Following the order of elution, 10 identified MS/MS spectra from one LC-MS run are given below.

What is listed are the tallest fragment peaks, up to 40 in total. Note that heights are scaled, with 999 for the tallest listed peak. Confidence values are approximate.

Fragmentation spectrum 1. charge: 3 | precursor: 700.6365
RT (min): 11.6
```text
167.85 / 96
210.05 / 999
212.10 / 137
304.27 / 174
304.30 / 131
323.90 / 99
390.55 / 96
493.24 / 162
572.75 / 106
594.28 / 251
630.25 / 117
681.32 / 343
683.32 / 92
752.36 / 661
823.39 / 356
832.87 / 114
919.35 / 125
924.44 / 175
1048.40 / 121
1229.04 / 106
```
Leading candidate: GADSKTDEDEQTAASTSGSSR
P(correct): 0.90
Intensity explained: 52%
Observed mass: 2098.888 Da
Fragment annotation: y5+ 493.24, y6+ 594.28, y7+ 681.32, y8+ 752.36, y9+ 823.39, y10+ 924.44, b9+ 919.35, b10+ 1048.40, b12-H2O++ 630.25

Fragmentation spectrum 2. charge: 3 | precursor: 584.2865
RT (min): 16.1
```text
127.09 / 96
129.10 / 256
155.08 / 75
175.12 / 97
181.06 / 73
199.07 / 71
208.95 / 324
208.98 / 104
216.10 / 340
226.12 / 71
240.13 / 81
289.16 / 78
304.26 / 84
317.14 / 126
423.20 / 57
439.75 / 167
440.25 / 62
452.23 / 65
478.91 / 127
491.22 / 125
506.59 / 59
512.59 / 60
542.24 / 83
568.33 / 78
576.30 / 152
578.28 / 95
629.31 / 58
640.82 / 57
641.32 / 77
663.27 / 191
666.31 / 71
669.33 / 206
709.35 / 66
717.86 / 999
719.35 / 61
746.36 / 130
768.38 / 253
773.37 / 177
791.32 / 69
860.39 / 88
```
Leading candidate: SQTPGESGEPGRPPQAR
P(correct): 0.99
Intensity explained: 58%
Observed mass: 1749.838 Da
Fragment annotation: y1+ 175.12, y5+ 568.33, y8++ 439.75, y11++ 576.30, y12++ 640.82, y13++ 669.33, y14++ 717.86, y14+++ 478.91, y15++ 768.38, y15+++ 512.59, b2+ 216.10, b3+ 317.14, y14-NH3++ 709.35, b2-NH3+ 199.07, precursor-H2O+++ 578.28, PG-CO internal 127.09, PG internal 155.08, PQ internal 226.12, y12++ M+1 641.32

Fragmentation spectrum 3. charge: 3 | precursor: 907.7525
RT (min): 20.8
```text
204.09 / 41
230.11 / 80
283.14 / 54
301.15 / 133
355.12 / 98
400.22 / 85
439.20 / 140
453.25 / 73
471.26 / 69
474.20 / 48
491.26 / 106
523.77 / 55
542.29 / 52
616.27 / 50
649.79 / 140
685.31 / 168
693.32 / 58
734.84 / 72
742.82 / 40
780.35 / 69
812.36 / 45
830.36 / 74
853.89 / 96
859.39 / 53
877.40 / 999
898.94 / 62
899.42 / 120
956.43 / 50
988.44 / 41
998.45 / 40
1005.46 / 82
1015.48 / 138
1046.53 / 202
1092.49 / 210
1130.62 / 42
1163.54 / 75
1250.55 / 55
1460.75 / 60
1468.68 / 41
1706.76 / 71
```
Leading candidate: SAAAVAASSNNAPAGGSSSASQPSSDSSAAR
P(correct): 0.90
Intensity explained: 65%
Observed mass: 2720.236 Da
Fragment annotation: y5+ 491.26, y7+ 693.32, y8+ 780.35, y9+ 877.40, y9++ 439.20, y10+ 1005.46, y11+ 1092.49, y12+ 1163.54, y19+ 1706.76, y19++ 853.89, b3+ 230.11, b4+ 301.15, b5+ 400.22, b6+ 471.26, b7+ 542.29, b12+ 1015.48, y9-H2O+ 859.39, y10-NH3+ 988.44, b4-H2O+ 283.14, b6-H2O+ 453.25, b12-NH3+ 998.45

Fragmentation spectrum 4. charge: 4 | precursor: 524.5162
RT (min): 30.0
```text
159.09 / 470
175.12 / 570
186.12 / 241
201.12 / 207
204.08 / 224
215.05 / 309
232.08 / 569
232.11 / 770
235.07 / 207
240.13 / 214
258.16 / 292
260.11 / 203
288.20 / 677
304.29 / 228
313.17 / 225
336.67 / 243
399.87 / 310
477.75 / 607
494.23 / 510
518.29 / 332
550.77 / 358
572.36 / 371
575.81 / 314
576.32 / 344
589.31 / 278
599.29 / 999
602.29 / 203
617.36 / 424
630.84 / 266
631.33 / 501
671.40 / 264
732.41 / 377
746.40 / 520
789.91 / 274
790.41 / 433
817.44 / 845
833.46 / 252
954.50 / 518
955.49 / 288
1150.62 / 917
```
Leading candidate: AC(cam)VWDGKQPVHAEVTELR
P(correct): 0.99
Intensity explained: 66%
Observed mass: 2094.036 Da
Fragment annotation: y1+ 175.12, y2+ 288.20, y4+ 518.29, y5+ 617.36, y6+ 746.40, y7+ 817.44, y8+ 954.50, y8++ 477.75, y10+ 1150.62, y10++ 575.81, y13++ 732.41, y14++ 789.91, b2+ 232.08, y11-H2O++ 630.84, y11-NH3++ 631.33, a2+ 204.08, GK internal 186.12, VT internal 201.12, C(cam)V-CO internal 232.11, C(cam)V internal 260.11, imm W 159.09, y10++ M+1 576.32, y14++ M+1 790.41

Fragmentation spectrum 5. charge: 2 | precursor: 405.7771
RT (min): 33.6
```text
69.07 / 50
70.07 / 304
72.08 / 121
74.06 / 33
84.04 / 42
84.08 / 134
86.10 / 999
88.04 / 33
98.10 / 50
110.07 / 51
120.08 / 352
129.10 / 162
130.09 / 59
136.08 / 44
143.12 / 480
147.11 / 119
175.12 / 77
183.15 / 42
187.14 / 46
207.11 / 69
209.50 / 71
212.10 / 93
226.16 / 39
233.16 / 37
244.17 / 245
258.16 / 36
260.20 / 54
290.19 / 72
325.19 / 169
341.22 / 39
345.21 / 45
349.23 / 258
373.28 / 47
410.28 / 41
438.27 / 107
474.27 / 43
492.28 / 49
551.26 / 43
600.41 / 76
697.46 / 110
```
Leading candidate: IPNIILK
P(correct): 0.99
Intensity explained: 57%
Observed mass: 809.540 Da
Fragment annotation: y1+ 147.11, y2+ 260.20, y3+ 373.28, y5+ 600.41, y6+ 697.46, y6++ 349.23, b3+ 325.19, b4+ 438.27, y1-H2O+ 129.10, y1-NH3+ 130.09, a2+ 183.15, a4+ 410.28, PN internal 212.10, NII internal 341.22, imm P 70.07, imm K-NH3 84.08, imm L/I 86.10

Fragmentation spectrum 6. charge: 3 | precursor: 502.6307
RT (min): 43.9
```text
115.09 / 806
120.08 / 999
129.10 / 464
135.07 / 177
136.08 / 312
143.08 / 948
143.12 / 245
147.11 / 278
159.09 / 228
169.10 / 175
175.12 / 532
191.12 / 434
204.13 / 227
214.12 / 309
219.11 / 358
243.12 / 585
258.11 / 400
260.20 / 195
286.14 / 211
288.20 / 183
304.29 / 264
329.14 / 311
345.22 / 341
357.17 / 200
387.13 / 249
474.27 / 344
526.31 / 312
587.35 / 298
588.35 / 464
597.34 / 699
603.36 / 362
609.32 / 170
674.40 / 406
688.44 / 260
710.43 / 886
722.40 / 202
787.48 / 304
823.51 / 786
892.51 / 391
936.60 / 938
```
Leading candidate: AAAADAVLLLATHLR
P(correct): 0.99
Intensity explained: 46%
Observed mass: 1504.870 Da
Fragment annotation: y1+ 175.12, y2+ 288.20, y4+ 526.31, y5+ 597.34, y6+ 710.43, y7+ 823.51, y8+ 936.60, b2+ 143.08, b3+ 214.12, a2+ 115.09, AAD internal 258.11, DAV internal 286.14, AAAD internal 329.14, ADAV internal 357.17

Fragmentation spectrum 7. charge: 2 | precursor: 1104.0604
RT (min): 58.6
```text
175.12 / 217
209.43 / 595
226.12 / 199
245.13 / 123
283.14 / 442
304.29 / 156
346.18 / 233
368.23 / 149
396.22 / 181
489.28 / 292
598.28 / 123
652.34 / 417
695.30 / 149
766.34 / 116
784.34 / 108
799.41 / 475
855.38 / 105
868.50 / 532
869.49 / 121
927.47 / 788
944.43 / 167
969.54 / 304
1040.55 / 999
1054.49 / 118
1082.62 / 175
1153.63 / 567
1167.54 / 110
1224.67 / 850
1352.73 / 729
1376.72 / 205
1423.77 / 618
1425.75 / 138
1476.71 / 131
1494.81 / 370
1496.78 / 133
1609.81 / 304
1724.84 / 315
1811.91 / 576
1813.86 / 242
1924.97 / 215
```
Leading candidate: GPQLSDDAAQAIIQFYSNIR
P(correct): 0.99
Intensity explained: 75%
Observed mass: 2206.106 Da
Fragment annotation: y1+ 175.12, y4+ 489.28, y5+ 652.34, y6+ 799.41, y7+ 927.47, y8+ 1040.55, y9+ 1153.63, y10+ 1224.67, y11+ 1352.73, y12+ 1423.77, y13+ 1494.81, y14+ 1609.81, y15+ 1724.84, y16+ 1811.91, y17+ 1924.97, b3+ 283.14, b4+ 396.22, b6+ 598.28, b8+ 784.34, b9+ 855.38, b11+ 1054.49, b12+ 1167.54, b7-H2O+ 695.30, b8-H2O+ 766.34, a4+ 368.23, PQ internal 226.12

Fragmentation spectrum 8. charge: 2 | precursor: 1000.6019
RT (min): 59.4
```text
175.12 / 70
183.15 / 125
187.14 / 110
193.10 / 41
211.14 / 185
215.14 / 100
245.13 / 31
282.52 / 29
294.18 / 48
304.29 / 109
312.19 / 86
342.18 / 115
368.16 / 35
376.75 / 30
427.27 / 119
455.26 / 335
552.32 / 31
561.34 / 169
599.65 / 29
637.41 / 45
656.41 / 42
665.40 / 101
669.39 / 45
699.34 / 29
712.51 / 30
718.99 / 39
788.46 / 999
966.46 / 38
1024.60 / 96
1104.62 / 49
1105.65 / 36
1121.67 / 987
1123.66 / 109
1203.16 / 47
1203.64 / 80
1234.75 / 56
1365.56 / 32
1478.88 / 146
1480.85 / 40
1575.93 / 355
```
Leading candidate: TIPLPPFLPPSALPASLLR
P(correct): 0.99
Intensity explained: 81%
Observed mass: 1999.189 Da
Fragment annotation: y1+ 175.12, y6+ 656.41, y10+ 1024.60, y11+ 1121.67, y11++ 561.34, y12+ 1234.75, y14+ 1478.88, y15+ 1575.93, y15++ 788.46, b2+ 215.14, b3+ 312.19, b3-H2O+ 294.18, a2+ 187.14, IP-CO internal 183.15, IP internal 211.14, PF internal 245.13, PPF internal 342.18, LPPF internal 455.26, PLPPF internal 552.32, PLPPFL internal 665.40

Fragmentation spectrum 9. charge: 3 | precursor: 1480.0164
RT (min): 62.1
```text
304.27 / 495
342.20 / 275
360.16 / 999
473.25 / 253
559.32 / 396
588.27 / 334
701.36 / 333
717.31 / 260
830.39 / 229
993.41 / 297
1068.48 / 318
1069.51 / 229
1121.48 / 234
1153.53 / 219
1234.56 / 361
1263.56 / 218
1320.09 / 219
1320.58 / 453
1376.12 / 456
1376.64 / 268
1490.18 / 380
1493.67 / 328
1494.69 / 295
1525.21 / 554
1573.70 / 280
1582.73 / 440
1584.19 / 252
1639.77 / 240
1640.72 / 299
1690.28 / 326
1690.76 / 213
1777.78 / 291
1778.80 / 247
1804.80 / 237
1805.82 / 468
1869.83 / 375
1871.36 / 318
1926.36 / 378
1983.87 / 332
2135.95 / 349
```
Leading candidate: MDLIDLEDDTIDAQVLNSMAVTQEHFTSALQC(cam)C(cam)NPSSLR
P(correct): 0.90
Intensity explained: 58%
Observed mass: 4437.027 Da
Fragment annotation: y5+ 559.32, y8+ 993.41, y9+ 1121.48, y10+ 1234.56, y13+ 1493.67, y14+ 1640.72, y15+ 1777.78, y18+ 2135.95, y18++ 1068.48, y20++ 1153.53, y24++ 1376.12, y27++ 1525.21, y28++ 1582.73, y32++ 1804.80, b3+ 360.16, b4+ 473.25, b5+ 588.27, b6+ 701.36, b7+ 830.39, y28-H2O++ 1573.70, b18-H2O+ 1983.87, DLI internal 342.20

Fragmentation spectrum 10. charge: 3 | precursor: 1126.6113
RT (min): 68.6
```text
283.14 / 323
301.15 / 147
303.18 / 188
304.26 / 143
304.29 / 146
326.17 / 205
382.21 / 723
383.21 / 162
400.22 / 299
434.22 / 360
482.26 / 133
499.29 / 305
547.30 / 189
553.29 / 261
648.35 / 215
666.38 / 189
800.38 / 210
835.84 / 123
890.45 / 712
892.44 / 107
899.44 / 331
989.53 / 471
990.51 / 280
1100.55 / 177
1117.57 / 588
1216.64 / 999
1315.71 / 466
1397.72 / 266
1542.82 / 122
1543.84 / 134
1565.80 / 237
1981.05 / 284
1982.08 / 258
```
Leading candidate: NVSVVPTSAVTGEGVPDLLNLVVQVNQTLMQR
P(correct): 0.90
Intensity explained: 78%
Observed mass: 3376.812 Da
Fragment annotation: y2+ 303.18, y3+ 434.22, y4+ 547.30, y5+ 648.35, y7+ 890.45, y8+ 989.53, y9+ 1117.57, y10+ 1216.64, y11+ 1315.71, y13+ 1542.82, y17+ 1981.05, b3+ 301.15, b4+ 400.22, b5+ 499.29, b15+ 1397.72, y9-NH3+ 1100.55, b3-H2O+ 283.14, b4-H2O+ 382.21, b5-NH3+ 482.26, PDL internal 326.17, PDLLN internal 553.29, PDLLNL internal 666.38

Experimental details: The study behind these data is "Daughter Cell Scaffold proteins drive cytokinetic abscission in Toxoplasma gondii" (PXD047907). The sample originates from Toxoplasma gondii GT1. The study characterises Daughter Cell Scaffold proteins (DCS1, DCS2, PP2A-B2/DCS3) needed for cytokinetic abscission in Toxoplasma gondii tachyzoites. HA-tagged auxin-degradable strains and the parental Tir1 strain were used in anti-HA co-immunoprecipitations, with input and bound fractions analysed by mass spectrometry to find interacting partners. The peptides come from proteins digested with trypsin. Source instrument: Q Exactive.